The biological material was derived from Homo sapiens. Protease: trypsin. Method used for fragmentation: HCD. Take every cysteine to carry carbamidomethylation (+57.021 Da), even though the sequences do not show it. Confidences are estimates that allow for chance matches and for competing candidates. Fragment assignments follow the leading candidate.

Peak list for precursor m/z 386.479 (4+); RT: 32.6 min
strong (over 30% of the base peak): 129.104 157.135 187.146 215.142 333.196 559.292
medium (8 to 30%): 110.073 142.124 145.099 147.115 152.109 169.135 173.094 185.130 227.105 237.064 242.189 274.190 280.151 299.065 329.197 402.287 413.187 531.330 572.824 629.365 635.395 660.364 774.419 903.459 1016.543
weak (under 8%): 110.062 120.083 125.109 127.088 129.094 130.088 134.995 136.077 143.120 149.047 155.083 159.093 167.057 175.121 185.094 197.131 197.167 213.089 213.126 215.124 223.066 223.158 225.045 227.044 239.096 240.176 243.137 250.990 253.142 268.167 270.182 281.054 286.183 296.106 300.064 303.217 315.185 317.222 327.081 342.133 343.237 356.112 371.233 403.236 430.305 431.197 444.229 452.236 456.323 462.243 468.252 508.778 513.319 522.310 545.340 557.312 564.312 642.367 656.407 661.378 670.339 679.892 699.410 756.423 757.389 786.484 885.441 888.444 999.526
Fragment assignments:
147.12	y1 +K
303.22	y2 +R
152.11	y2²⁺
402.29	y3 +V
531.33	y4 +E
660.36	y5 +E
774.42	y6 +N
903.46	y7 +E
452.24	y7²⁺
1016.54	y8 +I
508.78	y8²⁺
572.82	y9²⁺ +K
629.37	y10²⁺ +L
679.89	y11²⁺ +T
185.13	b2 +LA
286.18	b3 +T
129.10	y1-H2O
130.09	y1-NH3
513.32	y4-H2O
642.37	y5-H2O
757.39	y6-NH3
885.44	y7-H2O
999.53	y8-NH3
564.31	y9-NH3²⁺
268.17	b3-H2O
157.14	a2
343.24	internal TLK
371.23	internal KIE
456.32	internal TLKI
Possible sequences:
#1 LATLKIENEEVRK, 0.99
Modified residues: none; Monoisotopic mass: 1541.8777 Da; Intensity explained: 38%; Cleavages seen: 11 of 12; Source protein: SLIT-ROBO Rho GTPase-activating protein 3 (SRGAP3, O43295)